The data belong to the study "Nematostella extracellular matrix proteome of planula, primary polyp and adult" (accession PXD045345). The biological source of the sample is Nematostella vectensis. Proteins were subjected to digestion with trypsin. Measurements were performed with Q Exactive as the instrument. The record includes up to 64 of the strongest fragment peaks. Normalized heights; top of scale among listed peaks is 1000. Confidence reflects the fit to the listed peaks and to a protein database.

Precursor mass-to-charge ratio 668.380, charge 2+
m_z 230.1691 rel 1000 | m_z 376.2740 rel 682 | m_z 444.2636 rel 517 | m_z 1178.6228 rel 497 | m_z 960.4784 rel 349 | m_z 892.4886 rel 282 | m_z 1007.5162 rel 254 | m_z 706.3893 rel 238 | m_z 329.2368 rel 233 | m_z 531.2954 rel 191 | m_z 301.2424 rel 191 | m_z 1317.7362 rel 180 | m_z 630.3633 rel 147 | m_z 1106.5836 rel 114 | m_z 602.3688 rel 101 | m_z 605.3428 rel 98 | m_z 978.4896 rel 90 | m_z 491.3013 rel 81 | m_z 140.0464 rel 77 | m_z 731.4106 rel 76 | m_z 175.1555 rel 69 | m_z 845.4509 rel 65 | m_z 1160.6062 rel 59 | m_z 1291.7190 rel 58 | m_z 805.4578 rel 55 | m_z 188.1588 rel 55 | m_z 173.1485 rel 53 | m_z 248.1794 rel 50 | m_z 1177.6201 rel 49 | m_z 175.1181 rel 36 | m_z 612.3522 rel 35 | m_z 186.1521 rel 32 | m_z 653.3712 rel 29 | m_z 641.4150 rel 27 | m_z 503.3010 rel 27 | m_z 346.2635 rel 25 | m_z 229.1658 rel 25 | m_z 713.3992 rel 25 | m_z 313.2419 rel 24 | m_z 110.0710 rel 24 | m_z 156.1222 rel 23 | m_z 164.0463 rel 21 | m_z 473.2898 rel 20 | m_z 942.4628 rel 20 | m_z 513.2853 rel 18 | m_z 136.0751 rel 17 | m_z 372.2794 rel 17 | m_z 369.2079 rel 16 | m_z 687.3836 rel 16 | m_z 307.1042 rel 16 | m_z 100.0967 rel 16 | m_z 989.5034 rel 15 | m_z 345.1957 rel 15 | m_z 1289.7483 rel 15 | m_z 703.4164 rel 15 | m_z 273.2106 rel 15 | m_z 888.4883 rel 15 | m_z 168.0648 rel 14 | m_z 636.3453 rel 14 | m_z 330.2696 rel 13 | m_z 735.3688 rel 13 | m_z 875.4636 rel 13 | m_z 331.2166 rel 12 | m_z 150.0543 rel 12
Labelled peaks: y1 (376.2740), y2 (491.3013), y3 (605.3428), y4 (706.3893), y5 (805.4578), y6 (892.4886), y7 (1007.5162), b1 (329.2368), b2 (444.2636), b3 (531.2954), b4 (630.3633), b5 (731.4106), b6 (845.4509), b7 (960.4784), y2-H2O (473.2898), y6-NH3 (875.4636), y7-H2O (989.5034), b3-H2O (513.2853), b4-H2O (612.3522), b5-H2O (713.3992), b7-H2O (942.4628), a1 (301.2424), a3 (503.3010), a4 (602.3688), a5 (703.4164), whole tag (230.1691)
First choice: (+229.16)-VDSVTNDK(+229.16) (99%)
Modified residues: a TMT 6/10/11-plex tag on the N-terminus and a TMT 6/10/11-plex tag on K8
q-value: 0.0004
Organism: Nematostella vectensis
Precursor neutral mass: 1334.745 Da